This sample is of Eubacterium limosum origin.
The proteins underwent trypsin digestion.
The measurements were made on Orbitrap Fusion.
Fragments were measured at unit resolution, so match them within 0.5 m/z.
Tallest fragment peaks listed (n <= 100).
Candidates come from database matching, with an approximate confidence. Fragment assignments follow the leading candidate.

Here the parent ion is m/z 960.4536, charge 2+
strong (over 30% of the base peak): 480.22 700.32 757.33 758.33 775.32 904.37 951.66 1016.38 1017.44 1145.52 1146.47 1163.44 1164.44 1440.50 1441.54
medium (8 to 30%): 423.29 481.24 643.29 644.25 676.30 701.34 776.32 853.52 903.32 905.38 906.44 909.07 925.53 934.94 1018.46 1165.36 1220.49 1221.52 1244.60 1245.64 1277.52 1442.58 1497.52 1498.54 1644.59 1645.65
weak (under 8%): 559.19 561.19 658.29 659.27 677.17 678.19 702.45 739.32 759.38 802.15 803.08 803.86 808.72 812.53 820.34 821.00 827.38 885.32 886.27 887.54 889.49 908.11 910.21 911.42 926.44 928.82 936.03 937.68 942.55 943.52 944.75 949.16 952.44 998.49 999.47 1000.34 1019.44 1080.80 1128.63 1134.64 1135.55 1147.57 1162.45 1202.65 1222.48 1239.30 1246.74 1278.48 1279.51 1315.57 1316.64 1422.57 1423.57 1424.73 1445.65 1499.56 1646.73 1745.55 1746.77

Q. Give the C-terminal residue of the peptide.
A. R, that is, arginine.

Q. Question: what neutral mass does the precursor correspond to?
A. In daltons, 1918.893, from (m/z − 1.00728) × 2.

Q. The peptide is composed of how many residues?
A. The peptide is 17 residues long.

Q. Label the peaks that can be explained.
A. y3 = 423.29 | y4 = 480.22 | y4 isotope = 481.24 | y5 = 643.29 | y5 isotope = 644.25 | b6 = 676.30 | b6 isotope = 677.17 | y6 = 700.32 | y6 isotope = 701.34 | y7-H2O = 739.32 | y7 = 757.33 | y7 isotope = 758.33 | b7 = 775.32 | b7 isotope = 776.32 | y15 2+ = 853.52 | b8-H2O = 885.32 | b8 = 903.32 | y8 = 904.37 | y8 isotope = 905.38 | p-H2O 2+ = 951.66 | b9-H2O = 998.49 | b9 = 1016.38 | y9 = 1017.44 | y9 isotope = 1018.46 | a10 = 1135.55 | y10 = 1145.52 | y10 isotope = 1146.47 | b10 = 1163.44 | b10 isotope = 1164.44 | b11 = 1220.49 | b11 isotope = 1221.52 | y11 = 1244.60 | y11 isotope = 1245.64 | b12 = 1277.52 | b12 isotope = 1278.48 | y12 = 1315.57 | y12 isotope = 1316.64 | b13-H2O = 1422.57 | b13-NH3 = 1423.57 | b13-NH3 isotope = 1424.73 | b13 = 1440.50 | b13 isotope = 1441.54 | b14 = 1497.52 | b14 isotope = 1498.54 | b15 = 1644.59 | b15 isotope = 1645.65

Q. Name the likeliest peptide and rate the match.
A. DVTC(cam)EAVQLFGGYGFTR
How sure: 99%
Lower-ranked matches: none found

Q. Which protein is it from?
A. Acyl-CoA dehydrogenase (acdA_1, A0A6N2YP58), residues 728 to 744; number of other genes with the same peptide: 2.

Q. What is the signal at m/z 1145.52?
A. The ion y10 accounts for m/z 1145.52: the last 10 residues (QLFGGYGFTR), charge 1+.

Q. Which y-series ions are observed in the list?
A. y3, y4, y5, y6, y7, y8, y9, y10, y11, y12 and y15.

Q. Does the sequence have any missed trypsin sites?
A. No missed sites.